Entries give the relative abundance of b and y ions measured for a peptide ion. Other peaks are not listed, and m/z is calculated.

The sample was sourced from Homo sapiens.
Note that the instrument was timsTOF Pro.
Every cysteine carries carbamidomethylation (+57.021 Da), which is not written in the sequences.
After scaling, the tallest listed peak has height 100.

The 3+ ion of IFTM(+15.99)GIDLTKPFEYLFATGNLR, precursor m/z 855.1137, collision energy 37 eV
• 566.264 100 <b5>
• 714.370 100 <y12^2>
• 679.348 88 <b6>
• 1152.091 86 <y20^2>
• 942.996 82 <y16^2>
• 778.417 82 <y13^2>
• 631.352 64 <y6>
• 778.421 63 <y7>
• 665.843 61 <y11^2>
• 560.315 58 <y5>
• 1008.507 47 <b9>
• 907.459 46 <b8>
• 891.505 44 <y8>
• 459.267 40 <y4>
• 1028.049 39 <y18^2>
• 1427.732 36 <y12>
• 389.714 32 <y7^2>

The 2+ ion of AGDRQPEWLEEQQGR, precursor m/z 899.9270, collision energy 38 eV
• 617.300 100 <y5>
• 1045.506 73 <y8>
• 528.253 67 <b5>
• 1311.596 61 <b11>
• 1271.601 58 <y10>

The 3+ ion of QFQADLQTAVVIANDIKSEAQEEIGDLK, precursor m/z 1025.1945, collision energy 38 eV
• 1122.092 100 <y21^2>
• 1186.121 89 <y22^2>
• 1036.050 72 <y19^2>
• 475.230 69 <b4>
• 831.400 69 <b7>
• 1399.724 69 <y26^2>
• 1071.568 63 <y20^2>
• 1072.055 60 <b20^2>
• 1300.177 60 <y24^2>
• 703.341 50 <b6>
• 1036.537 44 <b19^2>
• 545.329 41 <y5>
• 1003.484 39 <b9>
• 590.257 38 <b5>
• 1002.510 37 <y9>
• 1335.695 36 <y25^2>
• 986.515 33 <y18^2>
• 936.981 21 <y17^2>

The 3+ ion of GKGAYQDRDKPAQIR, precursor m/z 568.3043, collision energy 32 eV
• 759.395 100 <y13^2>
• 730.884 90 <y12^2>
• 613.834 82 <y10^2>
• 496.233 76 <b9^2>
• 584.352 76 <y5>
• 549.804 74 <y9^2>
• 712.446 74 <y6>
• 695.365 51 <y11^2>
• 477.246 29 <b5>

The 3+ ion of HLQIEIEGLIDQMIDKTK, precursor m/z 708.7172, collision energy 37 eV
• 546.292 100 <y9^2>
• 938.995 88 <b16^2>
• 460.745 77 <b8^2>
• 604.366 77 <y5>
• 760.893 71 <b13^2>
• 246.145 71 <y4^2>
• 735.407 68 <y6>
• 817.435 65 <b14^2>
• 621.336 61 <b5>
• 920.484 61 <b8>
• 379.209 61 <b3>
• 432.236 60 <y7^2>
• 816.929 58 <y14^2>
• 1261.679 55 <b11>
• 937.501 52 <y16^2>
• 978.492 52 <y8>
• 368.207 52 <y6^2>
• 994.043 50 <y17^2>
• 1261.682 50 <y11>
• 863.466 49 <y7>
• 491.282 46 <y4>
• 1204.661 45 <y10>
• 573.830 44 <b10^2>
• 1033.568 41 <b9>
• 863.462 40 <b7>
• 1091.577 40 <y9>
• 492.293 36 <b4>
• 734.420 35 <b6>
• 311.171 27 <b5^2>
• 1146.652 8 <b10>

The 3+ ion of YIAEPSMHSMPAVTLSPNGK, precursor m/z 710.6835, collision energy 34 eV
• 927.448 100 <y18^2>
• 669.845 62 <y13^2>
• 716.394 57 <y7>
• 477.234 56 <b4>
• 827.408 52 <y16^2>
• 615.346 48 <y6>
• 983.552 45 <y10>
• 1147.491 35 <b10>
• 415.230 30 <y4>
• 502.262 27 <y5>
• 815.462 12 <y8>
• 277.155 5 <b2>
• 858.410 5 <b16^2>
• 1114.593 5 <y11>

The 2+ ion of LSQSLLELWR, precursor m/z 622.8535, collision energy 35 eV
• 716.409 100 <y5>
• 603.325 86 <y4>
• 829.493 72 <y6>
• 916.525 63 <y7>
• 1131.616 51 <y9>
• 361.198 43 <y2>
• 529.298 38 <b5>
• 474.282 23 <y3>
• 1044.584 22 <y8>
• 771.425 16 <b7>

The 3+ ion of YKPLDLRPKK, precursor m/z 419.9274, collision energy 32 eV
• 756.473 100 <y6>
• 372.261 82 <y3>
• 869.557 76 <y7>
• 483.808 73 <y8^2>
• 966.609 60 <y8>
• 641.446 58 <y5>
• 528.362 57 <y4>
• 435.282 46 <y7^2>

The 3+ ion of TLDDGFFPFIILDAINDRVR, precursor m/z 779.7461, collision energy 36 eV
• 1004.536 100 <y17^2>
• 536.299 97 <y9^2>
• 771.444 79 <y13^2>
• 843.480 71 <y7>
• 1062.050 69 <y18^2>
• 330.166 63 <b3>
• 844.978 61 <y14^2>
• 430.288 61 <y3>
• 772.442 58 <y6>
• 330.183 56 <y5^2>
• 649.283 55 <b6>
• 445.193 50 <b4>
• 947.023 50 <y16^2>
• 958.506 47 <y8>
• 918.512 46 <y15^2>
• 215.139 15 <b2>